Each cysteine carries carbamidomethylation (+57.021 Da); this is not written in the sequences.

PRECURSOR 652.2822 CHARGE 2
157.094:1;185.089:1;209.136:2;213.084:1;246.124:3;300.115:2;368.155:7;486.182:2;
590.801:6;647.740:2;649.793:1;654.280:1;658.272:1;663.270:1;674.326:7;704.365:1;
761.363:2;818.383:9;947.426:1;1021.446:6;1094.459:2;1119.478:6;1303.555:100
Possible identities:
  SPDGEGSPTWDR (99%)
Modifications: none | Elemental formula: C54H78N16O22 | Explained intensity: 79% | Cleavages seen: 6 of 11 | Protein's organism: Cuniculiplasma divulgatum | Observed mass: 1302.550 Da
Fragment annotation: 157.094 a2, 185.089 b2, 300.115 b3, 486.182 b5, 674.326 y5, 761.363 y6, 818.383 y7, 947.426 y8, 1119.478 y10, 1303.555 precursor

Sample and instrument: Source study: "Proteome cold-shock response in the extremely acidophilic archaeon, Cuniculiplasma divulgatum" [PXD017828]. In terms of species, the sample is from Cuniculiplasma divulgatum. Conditions of this sample: strain: S5 (JCM 30642T); material: cells; medium: modified DSMZ medium 88. The enzyme used for digestion was trypsin.